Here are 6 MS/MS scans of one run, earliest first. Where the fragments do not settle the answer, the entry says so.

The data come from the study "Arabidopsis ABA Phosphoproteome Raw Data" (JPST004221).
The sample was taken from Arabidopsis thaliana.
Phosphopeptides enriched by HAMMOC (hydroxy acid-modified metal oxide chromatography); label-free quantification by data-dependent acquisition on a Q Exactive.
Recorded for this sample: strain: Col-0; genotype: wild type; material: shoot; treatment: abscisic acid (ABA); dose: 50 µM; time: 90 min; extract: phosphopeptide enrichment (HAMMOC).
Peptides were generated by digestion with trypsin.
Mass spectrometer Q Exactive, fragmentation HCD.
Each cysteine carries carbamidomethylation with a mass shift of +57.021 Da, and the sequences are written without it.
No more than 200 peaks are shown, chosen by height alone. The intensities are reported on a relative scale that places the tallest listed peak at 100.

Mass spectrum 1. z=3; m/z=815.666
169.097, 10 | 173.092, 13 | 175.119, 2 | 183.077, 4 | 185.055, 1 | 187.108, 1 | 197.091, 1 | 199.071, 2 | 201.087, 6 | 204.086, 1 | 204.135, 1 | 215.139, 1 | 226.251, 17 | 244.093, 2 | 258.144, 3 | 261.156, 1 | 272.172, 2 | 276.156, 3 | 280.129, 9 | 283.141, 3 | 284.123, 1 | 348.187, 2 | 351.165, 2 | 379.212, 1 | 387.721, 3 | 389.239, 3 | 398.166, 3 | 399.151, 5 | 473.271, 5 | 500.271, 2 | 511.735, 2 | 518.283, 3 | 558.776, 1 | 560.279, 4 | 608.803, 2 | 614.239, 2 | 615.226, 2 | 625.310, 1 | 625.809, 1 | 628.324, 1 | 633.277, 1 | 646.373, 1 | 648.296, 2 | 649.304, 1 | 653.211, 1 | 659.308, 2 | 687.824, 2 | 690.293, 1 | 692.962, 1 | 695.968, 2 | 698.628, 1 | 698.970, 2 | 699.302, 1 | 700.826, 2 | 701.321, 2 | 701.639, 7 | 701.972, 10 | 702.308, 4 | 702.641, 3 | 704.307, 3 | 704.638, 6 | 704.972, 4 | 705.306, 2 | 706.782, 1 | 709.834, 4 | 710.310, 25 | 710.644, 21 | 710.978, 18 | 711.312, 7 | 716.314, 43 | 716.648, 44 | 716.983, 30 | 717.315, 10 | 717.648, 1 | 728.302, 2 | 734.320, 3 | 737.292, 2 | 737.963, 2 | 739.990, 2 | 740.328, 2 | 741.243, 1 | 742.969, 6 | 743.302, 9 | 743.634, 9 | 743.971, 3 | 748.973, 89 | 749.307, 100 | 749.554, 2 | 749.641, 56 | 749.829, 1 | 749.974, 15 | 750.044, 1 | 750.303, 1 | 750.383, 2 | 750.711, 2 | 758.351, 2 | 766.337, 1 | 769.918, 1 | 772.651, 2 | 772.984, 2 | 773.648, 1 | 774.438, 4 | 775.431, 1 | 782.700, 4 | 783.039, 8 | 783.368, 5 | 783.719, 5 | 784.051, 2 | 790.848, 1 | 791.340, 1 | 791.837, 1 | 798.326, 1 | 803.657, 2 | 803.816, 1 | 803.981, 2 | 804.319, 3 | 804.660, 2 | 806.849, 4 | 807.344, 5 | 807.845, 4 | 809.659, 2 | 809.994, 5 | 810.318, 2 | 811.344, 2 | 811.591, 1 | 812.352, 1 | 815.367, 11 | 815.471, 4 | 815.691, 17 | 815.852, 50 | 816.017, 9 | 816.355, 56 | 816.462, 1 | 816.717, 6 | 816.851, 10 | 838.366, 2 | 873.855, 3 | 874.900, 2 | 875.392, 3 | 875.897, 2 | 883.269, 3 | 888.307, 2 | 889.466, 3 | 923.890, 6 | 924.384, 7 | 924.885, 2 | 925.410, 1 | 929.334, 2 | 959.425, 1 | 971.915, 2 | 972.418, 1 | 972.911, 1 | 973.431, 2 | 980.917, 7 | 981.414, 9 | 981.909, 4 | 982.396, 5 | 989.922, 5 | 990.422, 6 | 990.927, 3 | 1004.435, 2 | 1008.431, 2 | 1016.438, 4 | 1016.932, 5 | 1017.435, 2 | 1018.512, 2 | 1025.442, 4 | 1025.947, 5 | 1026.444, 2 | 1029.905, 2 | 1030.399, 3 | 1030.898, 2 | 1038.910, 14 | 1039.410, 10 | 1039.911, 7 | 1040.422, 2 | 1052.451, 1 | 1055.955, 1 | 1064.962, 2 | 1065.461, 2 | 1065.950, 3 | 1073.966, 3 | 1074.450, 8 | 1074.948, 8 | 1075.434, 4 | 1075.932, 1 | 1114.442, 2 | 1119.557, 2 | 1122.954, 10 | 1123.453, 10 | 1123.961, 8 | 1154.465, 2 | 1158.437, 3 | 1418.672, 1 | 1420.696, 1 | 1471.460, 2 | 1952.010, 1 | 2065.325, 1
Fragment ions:
- 276.156: y2 +EK
- 389.239: y3 +L
- 518.283: y4 +E
- 646.373: y5 +K
- 774.438: y6 +Q
- 387.721: y6²⁺
- 889.466: y7 +D
- 1018.512: y8 +E
- 1119.557: y9 +T
- 560.279: y9²⁺
- 923.890: y15²⁺
- 1038.910: y17²⁺ +N[+0.9840]D
- 1122.954: y19²⁺ +PA
- 748.973: y19³⁺
- 772.651: y20³⁺ +A
- 201.087: b2 +EA
- 258.144: y2-H2O
- 500.271: y4-H2O
- 379.212: y6-NH3²⁺
- 659.308: y11-H2O²⁺
- 1418.672: y12-H2O
- 709.834: y12-H2O²⁺
- 874.900: y15-H3PO4²⁺
- 989.922: y17-H3PO4²⁺
- 1029.905: y17-H2O²⁺
- 1030.399: y17-NH3²⁺
- 1025.442: y18-H3PO4²⁺
- 1073.966: y19-H3PO4²⁺
- 1114.442: y19-NH3²⁺
- 183.077: b2-H2O
- 280.129: b3-H2O
- 351.165: b4-H2O
- 173.092: a2
- 809.659: prec-H2O³⁺
- 809.994: prec-NH3³⁺
- 284.123: PAN[+0.9840] internal
- 399.151: PAN[+0.9840]D internal
- 749.307: y19³⁺+i
- 749.641: y19³⁺+2i
- 749.974: y19³⁺+3i
- 772.984: y20³⁺+i
- 924.384: y15²⁺+i
- 924.885: y15²⁺+2i
- 990.422: y17-H3PO4²⁺+i
- 990.927: y17-H3PO4²⁺+2i
- 1025.947: y18-H3PO4²⁺+i
- 1026.444: y18-H3PO4²⁺+2i
- 1030.898: y17-NH3²⁺+i
- 1039.410: y17²⁺+i
- 1039.911: y17²⁺+2i
- 1123.453: y19²⁺+i
- 1123.961: y19²⁺+2i
Call: EAPAN[+0.9840]DT[+79.9663]DNTSETEDQKELEK
Confidence in the match: 80%
Other contenders: EAPANDT[+79.9663]DN[+0.9840]TSETEDQKELEK 10%
Measured neutral mass: 2443.976 Da

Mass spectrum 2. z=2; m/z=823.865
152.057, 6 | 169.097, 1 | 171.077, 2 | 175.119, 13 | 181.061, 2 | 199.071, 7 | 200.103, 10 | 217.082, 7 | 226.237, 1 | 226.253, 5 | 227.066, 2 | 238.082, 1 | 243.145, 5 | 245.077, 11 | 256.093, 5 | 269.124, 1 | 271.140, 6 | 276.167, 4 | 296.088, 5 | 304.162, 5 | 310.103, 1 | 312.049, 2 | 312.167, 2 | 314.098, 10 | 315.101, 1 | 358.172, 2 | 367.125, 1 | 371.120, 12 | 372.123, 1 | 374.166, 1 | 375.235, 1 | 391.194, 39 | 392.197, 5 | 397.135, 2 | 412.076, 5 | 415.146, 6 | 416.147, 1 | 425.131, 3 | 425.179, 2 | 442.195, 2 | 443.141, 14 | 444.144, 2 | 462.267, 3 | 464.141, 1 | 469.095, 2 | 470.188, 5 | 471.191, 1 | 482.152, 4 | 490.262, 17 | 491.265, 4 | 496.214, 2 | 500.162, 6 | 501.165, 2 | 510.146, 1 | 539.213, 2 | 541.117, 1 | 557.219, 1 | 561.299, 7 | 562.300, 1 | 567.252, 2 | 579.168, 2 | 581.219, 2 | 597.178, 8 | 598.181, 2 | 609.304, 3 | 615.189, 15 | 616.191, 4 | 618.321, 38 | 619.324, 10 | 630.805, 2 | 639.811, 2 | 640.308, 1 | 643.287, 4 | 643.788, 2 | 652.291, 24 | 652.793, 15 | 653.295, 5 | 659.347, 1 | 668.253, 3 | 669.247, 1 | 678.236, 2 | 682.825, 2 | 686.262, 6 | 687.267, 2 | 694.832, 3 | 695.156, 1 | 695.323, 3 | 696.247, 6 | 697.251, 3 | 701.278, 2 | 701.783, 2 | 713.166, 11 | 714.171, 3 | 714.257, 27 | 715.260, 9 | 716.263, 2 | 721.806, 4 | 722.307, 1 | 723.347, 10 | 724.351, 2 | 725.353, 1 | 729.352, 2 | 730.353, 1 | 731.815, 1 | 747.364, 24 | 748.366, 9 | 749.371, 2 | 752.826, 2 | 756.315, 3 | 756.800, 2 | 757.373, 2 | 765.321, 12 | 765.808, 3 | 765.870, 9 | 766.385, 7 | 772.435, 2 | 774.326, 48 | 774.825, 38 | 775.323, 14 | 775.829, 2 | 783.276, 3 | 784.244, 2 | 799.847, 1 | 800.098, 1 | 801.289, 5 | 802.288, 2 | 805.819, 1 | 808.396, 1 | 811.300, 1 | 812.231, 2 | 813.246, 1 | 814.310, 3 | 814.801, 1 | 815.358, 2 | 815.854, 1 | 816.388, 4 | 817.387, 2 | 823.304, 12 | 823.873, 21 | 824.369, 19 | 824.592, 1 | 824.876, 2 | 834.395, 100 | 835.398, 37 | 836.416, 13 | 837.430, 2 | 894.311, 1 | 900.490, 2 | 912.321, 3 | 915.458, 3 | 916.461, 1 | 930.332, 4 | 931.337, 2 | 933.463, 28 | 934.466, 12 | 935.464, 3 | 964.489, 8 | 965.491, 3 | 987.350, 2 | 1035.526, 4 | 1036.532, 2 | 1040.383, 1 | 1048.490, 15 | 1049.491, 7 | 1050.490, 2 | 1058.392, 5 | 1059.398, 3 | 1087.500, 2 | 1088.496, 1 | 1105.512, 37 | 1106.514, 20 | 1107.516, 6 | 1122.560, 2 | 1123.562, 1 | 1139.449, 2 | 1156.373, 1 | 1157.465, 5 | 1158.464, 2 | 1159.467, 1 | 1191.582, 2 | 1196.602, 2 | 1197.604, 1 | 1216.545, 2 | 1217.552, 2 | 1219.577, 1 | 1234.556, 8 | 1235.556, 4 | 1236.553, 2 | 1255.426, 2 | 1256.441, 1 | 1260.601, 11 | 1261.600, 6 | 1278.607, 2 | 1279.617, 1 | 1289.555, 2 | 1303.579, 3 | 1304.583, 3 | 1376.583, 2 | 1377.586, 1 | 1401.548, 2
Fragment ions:
- 175.119: y1 +R
- 276.167: y2 +T
- 375.235: y3 +V
- 462.267: y4 +S
- 609.304: y5 +M[+15.9949]
- 723.347: y6 +N
- 964.489: y8 +QL
- 1035.526: y9 +A
- 1122.560: y10 +S
- 1289.555: y11 +S[+79.9663]
- 1376.583: y12 +S
- 752.826: y14²⁺ +GA
- 200.103: b3 +AAG
- 271.140: b4 +A
- 358.172: b5 +S
- 811.300: b9
- 659.347: y6-CH4SO
- 772.435: y7-CH4SO
- 900.490: y8-CH4SO
- 1191.582: y11-H3PO4
- 1278.607: y12-H3PO4
- 639.811: y12-H3PO4²⁺
- 243.145: a4
- 815.358: prec-NH3²⁺
- 640.308: y12-H3PO4²⁺+i
- 724.351: y6+i
- 725.353: y6+2i
- 815.854: prec-NH3²⁺+i
- 965.491: y8+i
- 1036.532: y9+i
- 1123.562: y10+i
- 1279.617: y12-H3PO4+i
- 1377.586: y12+i
Call: AAGASS[+79.9663]SAQLNM[+15.9949]SVTR
Confidence in the match: 90%
Other contenders: AAGAS[+79.9663]SSAQLNM[+15.9949]SVTR 5%
Positional isomers that this scan does not fully resolve.
Measured neutral mass: 1645.715 Da
Termini: one end was not made by the enzyme

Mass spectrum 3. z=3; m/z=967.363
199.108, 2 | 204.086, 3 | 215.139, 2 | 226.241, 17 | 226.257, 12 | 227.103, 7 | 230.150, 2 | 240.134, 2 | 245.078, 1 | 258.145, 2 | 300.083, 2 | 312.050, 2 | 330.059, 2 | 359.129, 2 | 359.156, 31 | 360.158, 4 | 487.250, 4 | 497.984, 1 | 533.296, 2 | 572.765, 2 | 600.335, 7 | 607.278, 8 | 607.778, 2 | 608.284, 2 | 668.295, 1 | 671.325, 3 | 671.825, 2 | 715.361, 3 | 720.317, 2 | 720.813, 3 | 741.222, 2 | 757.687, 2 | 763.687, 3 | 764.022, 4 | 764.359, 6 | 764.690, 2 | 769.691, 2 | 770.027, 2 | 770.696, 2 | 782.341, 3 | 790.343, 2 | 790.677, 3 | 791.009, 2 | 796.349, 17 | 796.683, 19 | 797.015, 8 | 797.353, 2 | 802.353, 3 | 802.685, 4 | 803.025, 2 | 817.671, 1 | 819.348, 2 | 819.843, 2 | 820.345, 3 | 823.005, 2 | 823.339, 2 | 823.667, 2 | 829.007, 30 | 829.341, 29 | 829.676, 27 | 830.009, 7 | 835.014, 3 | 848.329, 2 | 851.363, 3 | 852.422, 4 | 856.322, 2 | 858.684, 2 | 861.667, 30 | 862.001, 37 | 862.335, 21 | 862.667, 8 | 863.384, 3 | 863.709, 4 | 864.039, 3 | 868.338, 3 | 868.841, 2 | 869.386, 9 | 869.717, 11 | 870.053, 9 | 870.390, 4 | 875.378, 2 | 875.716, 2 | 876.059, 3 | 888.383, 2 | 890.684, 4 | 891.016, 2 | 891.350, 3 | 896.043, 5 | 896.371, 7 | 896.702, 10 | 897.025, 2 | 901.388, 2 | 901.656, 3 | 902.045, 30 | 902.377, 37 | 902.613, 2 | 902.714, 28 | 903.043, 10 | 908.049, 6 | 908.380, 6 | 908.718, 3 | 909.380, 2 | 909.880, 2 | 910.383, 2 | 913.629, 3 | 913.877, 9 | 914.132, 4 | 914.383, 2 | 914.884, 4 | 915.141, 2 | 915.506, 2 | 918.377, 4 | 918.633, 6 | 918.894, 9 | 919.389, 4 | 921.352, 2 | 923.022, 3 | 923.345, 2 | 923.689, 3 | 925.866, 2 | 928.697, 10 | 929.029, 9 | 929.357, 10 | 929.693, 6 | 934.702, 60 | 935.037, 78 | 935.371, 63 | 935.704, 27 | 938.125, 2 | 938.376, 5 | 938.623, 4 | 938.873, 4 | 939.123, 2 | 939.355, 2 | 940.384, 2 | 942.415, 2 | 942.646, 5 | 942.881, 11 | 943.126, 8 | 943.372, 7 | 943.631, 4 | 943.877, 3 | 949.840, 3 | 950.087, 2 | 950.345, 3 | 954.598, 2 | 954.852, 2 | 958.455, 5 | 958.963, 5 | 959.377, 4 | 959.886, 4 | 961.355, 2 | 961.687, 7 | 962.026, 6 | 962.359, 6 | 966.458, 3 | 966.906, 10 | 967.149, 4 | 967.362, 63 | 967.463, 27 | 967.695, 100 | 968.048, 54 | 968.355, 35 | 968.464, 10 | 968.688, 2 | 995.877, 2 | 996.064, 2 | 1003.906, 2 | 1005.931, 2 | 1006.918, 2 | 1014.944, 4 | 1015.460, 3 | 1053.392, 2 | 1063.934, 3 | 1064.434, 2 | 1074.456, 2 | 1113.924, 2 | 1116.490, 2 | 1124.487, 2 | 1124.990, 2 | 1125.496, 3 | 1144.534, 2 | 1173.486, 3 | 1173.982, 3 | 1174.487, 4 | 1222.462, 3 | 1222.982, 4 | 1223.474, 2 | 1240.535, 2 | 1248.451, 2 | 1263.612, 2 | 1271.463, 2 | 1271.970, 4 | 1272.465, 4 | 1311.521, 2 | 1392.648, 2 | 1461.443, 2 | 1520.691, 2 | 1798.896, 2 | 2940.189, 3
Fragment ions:
- 359.156: y4
- 487.250: y5 +K
- 600.335: y6 +L
- 715.361: y7 +D
- 852.422: y8 +H
- 1144.534: y10 +EY
- 572.765: y10²⁺
- 1311.521: y11 +S[+79.9663]
- 720.317: y12²⁺ +K
- 868.338: y14²⁺ +T[+79.9663]D
- 861.667: y21³⁺
- 668.295: b6
- 782.341: b7 +N
- 869.386: b8 +S
- 1461.443: b12
- 1271.463: b20²⁺
- 607.278: y11-H3PO4²⁺
- 671.325: y12-H3PO4²⁺
- 819.348: y14-H3PO4²⁺
- 300.083: b3-H2O
- 851.363: b8-H2O
- 1248.451: b11-H3PO4
- 1222.462: b20-H3PO4²⁺
- 934.702: prec-H3PO4³⁺
- 961.355: prec-H2O³⁺
- 961.687: prec-NH3³⁺
- 967.362: prec³⁺
- 360.158: y4+i
- 607.778: y11-H3PO4²⁺+i
- 608.284: y11-H3PO4²⁺+2i
- 671.825: y12-H3PO4²⁺+i
- 720.813: y12²⁺+i
- 819.843: y14-H3PO4²⁺+i
- 820.345: y14-H3PO4²⁺+2i
- 862.001: y21³⁺+i
- 862.335: y21³⁺+2i
- 862.667: y21³⁺+3i
- 868.841: y14²⁺+i
- 870.390: b8+i
- 935.037: prec-H3PO4³⁺+i
- 935.371: prec-H3PO4³⁺+2i
- 935.704: prec-H3PO4³⁺+3i
- 962.026: prec-NH3³⁺+i
- 962.359: prec-NH3³⁺+2i
- 967.695: prec³⁺+i
- 1271.970: b20²⁺+i
- 1272.465: b20²⁺+2i
Call: DSDPPRNST[+79.9663]DT[+79.9663]DKS[+79.9663]EYHDLKPEGG
Confidence in the match: 45%
Other contenders: DSDPPRNS[+79.9663]TDT[+79.9663]DKS[+79.9663]EYHDLKPEGG 30%; DS[+79.9663]DPPRNSTDT[+79.9663]DKS[+79.9663]EYHDLKPEGG 20%
Positional isomers that this scan does not fully resolve.
Measured neutral mass: 2899.067 Da

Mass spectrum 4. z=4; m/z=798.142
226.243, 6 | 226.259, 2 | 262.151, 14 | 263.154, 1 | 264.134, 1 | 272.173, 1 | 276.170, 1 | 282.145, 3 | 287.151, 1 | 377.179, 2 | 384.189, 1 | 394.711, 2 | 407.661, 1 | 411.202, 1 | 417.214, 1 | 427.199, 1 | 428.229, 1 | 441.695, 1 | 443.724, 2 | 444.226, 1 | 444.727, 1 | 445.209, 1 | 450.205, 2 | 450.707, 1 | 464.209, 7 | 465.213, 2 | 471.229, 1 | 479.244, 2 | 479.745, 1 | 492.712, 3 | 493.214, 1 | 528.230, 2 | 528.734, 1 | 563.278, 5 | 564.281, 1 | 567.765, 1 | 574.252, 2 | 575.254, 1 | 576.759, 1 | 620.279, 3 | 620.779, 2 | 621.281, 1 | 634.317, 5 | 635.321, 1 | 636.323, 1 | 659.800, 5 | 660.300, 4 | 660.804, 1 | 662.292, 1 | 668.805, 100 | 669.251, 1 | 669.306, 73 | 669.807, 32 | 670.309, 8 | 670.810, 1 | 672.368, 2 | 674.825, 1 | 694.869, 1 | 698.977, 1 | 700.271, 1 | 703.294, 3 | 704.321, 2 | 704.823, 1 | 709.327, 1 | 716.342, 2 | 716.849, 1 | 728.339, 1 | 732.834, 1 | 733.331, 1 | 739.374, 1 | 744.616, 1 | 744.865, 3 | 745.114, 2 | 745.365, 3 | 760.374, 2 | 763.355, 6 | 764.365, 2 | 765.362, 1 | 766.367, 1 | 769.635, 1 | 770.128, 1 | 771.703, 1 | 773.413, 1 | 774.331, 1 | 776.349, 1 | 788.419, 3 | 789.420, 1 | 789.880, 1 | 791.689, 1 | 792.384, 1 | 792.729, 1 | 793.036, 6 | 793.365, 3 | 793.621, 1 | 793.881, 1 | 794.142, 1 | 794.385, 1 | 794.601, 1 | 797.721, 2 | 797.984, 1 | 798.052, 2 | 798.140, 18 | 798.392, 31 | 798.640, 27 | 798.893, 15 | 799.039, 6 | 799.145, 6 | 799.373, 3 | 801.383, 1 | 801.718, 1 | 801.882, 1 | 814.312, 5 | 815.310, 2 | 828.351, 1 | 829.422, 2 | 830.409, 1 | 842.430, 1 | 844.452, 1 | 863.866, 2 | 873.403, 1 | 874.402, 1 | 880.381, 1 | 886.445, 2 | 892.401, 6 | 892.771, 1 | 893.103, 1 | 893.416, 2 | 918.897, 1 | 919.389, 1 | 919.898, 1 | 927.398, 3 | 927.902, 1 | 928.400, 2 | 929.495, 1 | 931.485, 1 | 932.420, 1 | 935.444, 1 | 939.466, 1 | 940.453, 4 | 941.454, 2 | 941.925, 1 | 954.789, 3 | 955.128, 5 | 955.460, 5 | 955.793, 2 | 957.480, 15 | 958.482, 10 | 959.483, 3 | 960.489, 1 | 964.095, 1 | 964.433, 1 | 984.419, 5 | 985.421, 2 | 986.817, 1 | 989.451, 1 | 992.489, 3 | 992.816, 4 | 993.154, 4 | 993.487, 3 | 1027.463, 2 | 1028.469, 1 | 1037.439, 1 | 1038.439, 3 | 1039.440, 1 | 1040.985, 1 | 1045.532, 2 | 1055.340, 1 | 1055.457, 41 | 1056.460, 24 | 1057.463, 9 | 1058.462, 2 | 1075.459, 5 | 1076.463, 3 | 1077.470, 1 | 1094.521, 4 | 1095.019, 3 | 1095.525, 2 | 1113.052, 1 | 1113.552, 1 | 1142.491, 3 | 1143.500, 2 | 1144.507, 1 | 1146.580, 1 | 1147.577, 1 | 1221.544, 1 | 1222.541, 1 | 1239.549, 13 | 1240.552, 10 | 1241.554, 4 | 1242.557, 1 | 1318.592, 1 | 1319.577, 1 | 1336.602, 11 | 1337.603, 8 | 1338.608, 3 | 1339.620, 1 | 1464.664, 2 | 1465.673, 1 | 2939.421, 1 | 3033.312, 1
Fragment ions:
- 272.173: y2 +PR
- 1055.457: y8
- 528.230: y8²⁺
- 1142.491: y9 +S
- 1239.549: y10 +P
- 620.279: y10²⁺
- 829.422: b8
- 886.445: b9 +G
- 1146.580: b21²⁺
- 1037.439: y8-H2O
- 1038.439: y8-NH3
- 1221.544: y10-H2O
- 528.734: y8²⁺+i
- 620.779: y10²⁺+i
- 621.281: y10²⁺+2i
- 1039.440: y8-NH3+i
- 1056.460: y8+i
- 1057.463: y8+2i
- 1058.462: y8+3i
- 1143.500: y9+i
- 1144.507: y9+2i
- 1222.541: y10-H2O+i
- 1240.552: y10+i
- 1241.554: y10+2i
- 1242.557: y10+3i
Call: MGLVDAIEGVQFSRMSLIPSCDYTPFPR selected as M+3
Confidence in the match: 55%
Other contenders: none of these 45%
Measured neutral mass: 3188.539 Da (M+3 peak)

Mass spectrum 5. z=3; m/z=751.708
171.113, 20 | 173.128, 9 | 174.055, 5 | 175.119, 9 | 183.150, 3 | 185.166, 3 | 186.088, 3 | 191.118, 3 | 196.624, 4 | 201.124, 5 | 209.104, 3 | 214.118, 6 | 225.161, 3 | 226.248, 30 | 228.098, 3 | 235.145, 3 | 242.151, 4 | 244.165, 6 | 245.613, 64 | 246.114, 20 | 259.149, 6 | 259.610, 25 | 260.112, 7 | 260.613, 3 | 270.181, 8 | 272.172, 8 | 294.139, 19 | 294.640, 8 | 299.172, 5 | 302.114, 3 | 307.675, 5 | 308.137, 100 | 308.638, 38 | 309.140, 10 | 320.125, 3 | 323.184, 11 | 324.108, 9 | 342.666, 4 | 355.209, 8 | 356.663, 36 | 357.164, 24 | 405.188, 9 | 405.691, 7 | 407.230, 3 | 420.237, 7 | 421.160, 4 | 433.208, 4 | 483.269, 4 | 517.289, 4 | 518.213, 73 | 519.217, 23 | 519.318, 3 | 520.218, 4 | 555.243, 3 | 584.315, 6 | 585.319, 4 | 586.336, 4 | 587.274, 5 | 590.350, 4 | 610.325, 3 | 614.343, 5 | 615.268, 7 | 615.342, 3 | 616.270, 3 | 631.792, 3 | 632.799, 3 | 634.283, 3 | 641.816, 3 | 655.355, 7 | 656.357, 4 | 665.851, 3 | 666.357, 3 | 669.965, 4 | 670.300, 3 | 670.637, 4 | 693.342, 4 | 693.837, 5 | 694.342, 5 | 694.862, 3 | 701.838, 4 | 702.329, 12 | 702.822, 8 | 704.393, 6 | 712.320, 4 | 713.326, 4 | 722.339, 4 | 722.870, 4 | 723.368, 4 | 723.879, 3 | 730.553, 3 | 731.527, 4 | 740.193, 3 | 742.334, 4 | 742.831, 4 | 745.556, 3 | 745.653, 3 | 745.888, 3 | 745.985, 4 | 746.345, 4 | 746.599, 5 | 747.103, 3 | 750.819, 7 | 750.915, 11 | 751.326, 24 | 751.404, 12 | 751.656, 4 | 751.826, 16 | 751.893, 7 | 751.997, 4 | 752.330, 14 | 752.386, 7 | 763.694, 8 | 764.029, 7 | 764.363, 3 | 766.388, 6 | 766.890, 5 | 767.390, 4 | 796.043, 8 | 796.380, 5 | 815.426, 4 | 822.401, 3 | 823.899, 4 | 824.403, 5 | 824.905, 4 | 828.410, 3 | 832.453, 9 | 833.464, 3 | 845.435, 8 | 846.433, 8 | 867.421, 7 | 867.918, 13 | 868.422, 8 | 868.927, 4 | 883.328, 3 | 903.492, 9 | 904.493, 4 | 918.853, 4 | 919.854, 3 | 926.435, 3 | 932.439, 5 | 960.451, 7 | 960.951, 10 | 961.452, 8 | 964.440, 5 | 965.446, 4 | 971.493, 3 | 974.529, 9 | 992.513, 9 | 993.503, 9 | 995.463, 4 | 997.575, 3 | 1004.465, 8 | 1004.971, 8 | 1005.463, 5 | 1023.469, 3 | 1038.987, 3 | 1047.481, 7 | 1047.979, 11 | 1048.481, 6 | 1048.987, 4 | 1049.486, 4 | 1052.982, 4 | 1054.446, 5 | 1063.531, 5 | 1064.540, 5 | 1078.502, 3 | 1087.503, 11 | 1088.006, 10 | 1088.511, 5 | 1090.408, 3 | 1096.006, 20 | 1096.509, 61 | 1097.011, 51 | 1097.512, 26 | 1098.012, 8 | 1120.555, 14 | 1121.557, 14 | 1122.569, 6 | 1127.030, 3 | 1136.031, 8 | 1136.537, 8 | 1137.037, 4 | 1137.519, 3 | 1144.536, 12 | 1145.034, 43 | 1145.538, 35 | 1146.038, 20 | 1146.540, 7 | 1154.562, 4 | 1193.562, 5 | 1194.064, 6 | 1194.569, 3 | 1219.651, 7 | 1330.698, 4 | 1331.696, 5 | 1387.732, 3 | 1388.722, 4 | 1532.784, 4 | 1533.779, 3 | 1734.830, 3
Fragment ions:
- 519.318: y5
- 590.350: y6 +A
- 704.393: y7 +N
- 832.453: y8 +Q
- 903.492: y9 +A
- 974.529: y10 +A
- 610.325: y13²⁺ +SSA
- 320.125: b2 +EW[+3.9949]
- 433.208: b3 +L
- 815.426: y8-NH3
- 302.114: b2-H2O
- 833.464: y8+i
- 904.493: y9+i
Call: EW[+3.9949]LLESNASSSAAAQNASATIK
Confidence in the match: 40%
Other contenders: none of these 60%
Measured neutral mass: 2252.102 Da

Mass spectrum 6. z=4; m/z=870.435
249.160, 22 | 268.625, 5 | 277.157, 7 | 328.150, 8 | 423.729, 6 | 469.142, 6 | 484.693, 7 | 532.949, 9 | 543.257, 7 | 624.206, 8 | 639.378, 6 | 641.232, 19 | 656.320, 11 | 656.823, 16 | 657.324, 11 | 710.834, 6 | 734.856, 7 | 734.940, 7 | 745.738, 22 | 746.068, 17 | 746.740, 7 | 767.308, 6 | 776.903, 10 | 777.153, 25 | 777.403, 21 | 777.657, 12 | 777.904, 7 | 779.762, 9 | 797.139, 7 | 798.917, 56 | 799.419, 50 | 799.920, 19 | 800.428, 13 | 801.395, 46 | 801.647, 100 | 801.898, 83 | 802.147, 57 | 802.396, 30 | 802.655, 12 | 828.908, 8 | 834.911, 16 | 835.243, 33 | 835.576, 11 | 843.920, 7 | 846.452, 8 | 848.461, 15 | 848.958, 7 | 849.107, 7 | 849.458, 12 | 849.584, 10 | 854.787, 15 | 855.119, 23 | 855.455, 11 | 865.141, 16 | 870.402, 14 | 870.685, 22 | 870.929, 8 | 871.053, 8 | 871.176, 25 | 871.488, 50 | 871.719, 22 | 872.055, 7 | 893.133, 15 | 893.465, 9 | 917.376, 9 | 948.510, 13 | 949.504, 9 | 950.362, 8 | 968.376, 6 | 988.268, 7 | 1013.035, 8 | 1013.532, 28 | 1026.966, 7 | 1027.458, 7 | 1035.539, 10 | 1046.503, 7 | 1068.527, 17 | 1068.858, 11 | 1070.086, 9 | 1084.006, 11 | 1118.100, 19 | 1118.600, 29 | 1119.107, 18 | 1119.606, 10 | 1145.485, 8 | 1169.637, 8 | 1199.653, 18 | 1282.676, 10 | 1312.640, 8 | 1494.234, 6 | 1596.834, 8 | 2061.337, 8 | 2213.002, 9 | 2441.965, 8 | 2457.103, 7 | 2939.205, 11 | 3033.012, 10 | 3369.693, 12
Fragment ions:
- 846.452: y7
- 423.729: y7²⁺
- 1199.653: y10 +PQK
- 1596.834: y13 +PHY
- 798.917: y13²⁺
- 532.949: y13³⁺
- 848.461: y14²⁺ +V
- 948.510: y16²⁺ +SL
- 1013.035: y17²⁺ +E
- 1118.100: y19²⁺ +PL
- 745.738: y19³⁺
- 854.787: y22³⁺ +PET
- 801.395: y27⁴⁺
- 277.157: b2 +YI
- 917.376: b7
- 1494.234: b25²⁺
- 249.160: a2
- 328.150: PET internal
- 639.378: PLESLV internal
- 641.232: PY[+79.9663]SVN internal
- 746.068: y19³⁺+i
- 799.419: y13²⁺+i
- 799.920: y13²⁺+2i
- 800.428: y13²⁺+3i
- 801.647: y27⁴⁺+i
- 801.898: y27⁴⁺+2i
- 802.147: y27⁴⁺+3i
- 848.958: y14²⁺+i
- 849.458: y14²⁺+2i
- 855.119: y22³⁺+i
- 855.455: y22³⁺+2i
- 1118.600: y19²⁺+i
- 1119.107: y19²⁺+2i
- 1119.606: y19²⁺+3i
Call: YIPY[+79.9663]SVNPETPLESLVPHYPQKPEQGFLR
Confidence in the match: 60%
Other contenders: YIPYS[+79.9663]VNPETPLESLVPHYPQKPEQGFLR 25%; none of these 15%
Positional isomers that this scan does not fully resolve.
Measured neutral mass: 3477.711 Da